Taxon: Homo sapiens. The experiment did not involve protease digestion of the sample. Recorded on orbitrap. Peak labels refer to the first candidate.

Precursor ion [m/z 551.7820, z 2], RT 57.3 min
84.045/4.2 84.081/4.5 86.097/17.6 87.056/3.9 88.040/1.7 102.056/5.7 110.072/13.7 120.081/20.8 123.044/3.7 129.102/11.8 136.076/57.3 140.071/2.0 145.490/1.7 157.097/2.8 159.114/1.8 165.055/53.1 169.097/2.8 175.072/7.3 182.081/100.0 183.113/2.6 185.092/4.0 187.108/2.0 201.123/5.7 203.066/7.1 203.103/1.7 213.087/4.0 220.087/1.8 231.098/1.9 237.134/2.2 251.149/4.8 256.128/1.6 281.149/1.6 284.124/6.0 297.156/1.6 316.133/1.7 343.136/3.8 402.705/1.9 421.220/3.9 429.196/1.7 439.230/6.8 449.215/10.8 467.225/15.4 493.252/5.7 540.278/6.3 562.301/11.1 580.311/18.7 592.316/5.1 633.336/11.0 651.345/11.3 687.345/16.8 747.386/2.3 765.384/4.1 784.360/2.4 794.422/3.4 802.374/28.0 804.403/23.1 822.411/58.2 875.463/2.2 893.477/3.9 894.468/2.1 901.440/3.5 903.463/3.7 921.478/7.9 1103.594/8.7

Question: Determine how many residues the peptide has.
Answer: It contains 10 residues.

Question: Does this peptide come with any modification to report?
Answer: Negative.

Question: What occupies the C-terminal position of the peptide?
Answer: Y (tyrosine).

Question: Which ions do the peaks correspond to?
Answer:
* 84.045 = E-H2O immonium
* 86.097 = L/I immonium
* 87.056 = N immonium
* 102.056 = a1+
* 110.072 = H immonium
* 129.102 = GV-CO internal
* 136.076 = Y immonium
* 157.097 = GV internal
* 182.081 = y1+
* 183.113 = TV-H2O internal
* 201.123 = TV internal
* 203.103 = a2+
* 213.087 = b2-H2O+
* 231.098 = b2+
* 237.134 = VH internal
* 251.149 = HL internal
* 281.149 = y2+
* 402.705 = b8-H2O++
* 439.230 = a4+
* 449.215 = b4-H2O+
* 467.225 = b4+
* 562.301 = b5-H2O+
* 580.311 = b5+
* 633.336 = b6-H2O+
* 651.345 = b6+
* 747.386 = b7-H2O+
* 765.384 = b7+
* 804.403 = b8-H2O+
* 822.411 = b8+
* 903.463 = b9-H2O+
* 921.478 = b9+

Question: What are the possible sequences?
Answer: ETVHLANGVY
Posterior probability: 0.99

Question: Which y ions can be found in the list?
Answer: y1 and y2.

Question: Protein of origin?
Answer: Serine/threonine-protein kinase SMG1 (SMG1, Q96Q15), residues 2842 to 2851.